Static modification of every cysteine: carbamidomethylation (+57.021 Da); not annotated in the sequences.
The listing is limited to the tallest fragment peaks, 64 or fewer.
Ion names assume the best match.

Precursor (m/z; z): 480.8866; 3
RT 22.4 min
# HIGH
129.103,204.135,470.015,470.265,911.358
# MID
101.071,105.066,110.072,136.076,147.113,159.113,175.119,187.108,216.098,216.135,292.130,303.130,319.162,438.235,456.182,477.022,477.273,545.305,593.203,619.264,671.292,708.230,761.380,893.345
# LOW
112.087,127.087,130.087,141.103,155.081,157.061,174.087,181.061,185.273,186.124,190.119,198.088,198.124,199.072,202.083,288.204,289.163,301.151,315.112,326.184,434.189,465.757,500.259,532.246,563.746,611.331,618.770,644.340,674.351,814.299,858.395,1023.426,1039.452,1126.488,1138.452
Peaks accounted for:
147.11: y_1
204.14: y_2
319.16: y_3
434.19: y_4
814.30: y_7
911.36: y_8
456.18: y_8²⁺
1039.45: y_9
1126.49: y_10
563.75: y_10²⁺
671.29: y_12²⁺
187.11: b_2
619.26: b_11²⁺
129.10: y_1-H2O
130.09: y_1-NH3
186.12: y_2-H2O
301.15: y_3-H2O
893.35: y_8-H2O
618.77: y_11-H2O²⁺
159.11: a_2
303.13: int. SQS
315.11: int. PGC
593.20: int. PGCYD
708.23: int. PGCYDN(deam)
101.07: immonium Q
136.08: immonium Y
Best candidate: VSQSKPGCYDN(deam)GK
Assignment confidence: 0.99
Theoretical neutral mass: 1439.6351 Da
Precursor error: +2.0 ppm
Cleavages seen: 10 of 12
From protein: Fibronectin (FN1, P02751)
Location: 45-57

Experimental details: The material is from Homo sapiens. The sample: material: high-grade serous ovarian tumour tissue; clinical group: high-grade serous ovarian cancer. Fragmentation was carried out by HCD.